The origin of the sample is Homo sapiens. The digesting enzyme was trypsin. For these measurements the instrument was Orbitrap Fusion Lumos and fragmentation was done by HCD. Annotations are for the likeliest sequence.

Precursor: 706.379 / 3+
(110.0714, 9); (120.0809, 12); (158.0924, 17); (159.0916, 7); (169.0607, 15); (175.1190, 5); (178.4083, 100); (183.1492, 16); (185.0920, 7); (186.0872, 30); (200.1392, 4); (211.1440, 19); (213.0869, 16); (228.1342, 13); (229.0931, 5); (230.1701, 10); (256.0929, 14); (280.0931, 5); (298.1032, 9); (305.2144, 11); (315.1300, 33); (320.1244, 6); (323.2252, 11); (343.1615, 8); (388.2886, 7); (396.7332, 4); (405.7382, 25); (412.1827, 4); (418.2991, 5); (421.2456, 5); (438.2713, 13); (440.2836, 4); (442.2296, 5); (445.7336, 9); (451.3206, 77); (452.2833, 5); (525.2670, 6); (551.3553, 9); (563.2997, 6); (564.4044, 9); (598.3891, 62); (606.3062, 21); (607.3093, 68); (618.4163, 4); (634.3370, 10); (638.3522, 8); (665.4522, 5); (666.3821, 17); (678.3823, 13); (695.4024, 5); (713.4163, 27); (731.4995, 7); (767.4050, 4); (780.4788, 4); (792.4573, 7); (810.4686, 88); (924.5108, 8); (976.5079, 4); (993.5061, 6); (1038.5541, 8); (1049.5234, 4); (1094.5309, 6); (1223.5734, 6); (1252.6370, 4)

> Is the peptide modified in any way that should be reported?
Yes, namely a TMTpro tag on K16.

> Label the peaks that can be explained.
mz,ion
451.32,y1 +K(tmtpro)
598.39,y2 +F
713.42,y3 +D
810.47,y4 +P
405.74,y4²⁺
924.51,y5 +N
1038.55,y6 +N
186.09,b2 +NA
315.13,b3 +E
412.18,b4 +P
525.27,b5 +L
638.35,b6 +I
695.40,y3-H2O
792.46,y4-H2O
396.73,y4-H2O²⁺
169.06,b2-NH3
298.10,b3-NH3
158.09,a2
183.15,int PL-CO
185.09,int PD-CO
200.14,int IN-CO
211.14,int PL
213.09,int PD
228.13,int IN
229.09,int NN
343.16,int NLD
438.27,int PLIN
442.23,int NLDV
551.36,int PLINL
666.38,int PLINLD
120.08,Imm-F
305.21,tag ion

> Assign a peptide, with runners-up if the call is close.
{"NAEPLINLDVNNPDFK(tmtpro)": 0.99}

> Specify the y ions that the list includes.
y1, y2, y3, y4, y5 and y6.